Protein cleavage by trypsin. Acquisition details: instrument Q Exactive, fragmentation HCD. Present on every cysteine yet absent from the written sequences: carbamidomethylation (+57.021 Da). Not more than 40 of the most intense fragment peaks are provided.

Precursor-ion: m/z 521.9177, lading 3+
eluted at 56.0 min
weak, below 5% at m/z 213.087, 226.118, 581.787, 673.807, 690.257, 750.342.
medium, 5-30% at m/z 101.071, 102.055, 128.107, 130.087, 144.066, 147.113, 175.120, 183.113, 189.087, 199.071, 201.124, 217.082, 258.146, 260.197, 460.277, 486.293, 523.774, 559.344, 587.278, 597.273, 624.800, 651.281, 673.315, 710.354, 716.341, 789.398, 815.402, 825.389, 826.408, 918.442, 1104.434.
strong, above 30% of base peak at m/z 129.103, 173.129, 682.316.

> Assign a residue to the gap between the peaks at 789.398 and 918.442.
The separation is 129.044, consistent with glutamate (E) at residue mass 129.043.

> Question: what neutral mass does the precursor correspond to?
1562.731 Da, which is the difference m/z − 1.00728 multiplied by 3.

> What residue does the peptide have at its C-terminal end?
The residue is lysine (K).

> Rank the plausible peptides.
TVDSDKEDDVAELK
Conf.: confident, 99%

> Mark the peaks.
147.113 y1 | 260.197 y2 | 460.277 y4 | 559.344 y5 | 789.398 y7 | 918.442 y8 | 523.774 y9^2+ | 624.800 y11^2+ | 682.316 y12^2+ | 201.124 b2 | 129.103 y1-H2O | 130.087 y1-NH3 | 673.315 y12-H2O^2+ | 673.807 y12-NH3^2+ | 183.113 b2-H2O | 173.129 a2 | 258.146 KE internal | 102.055 imm(E)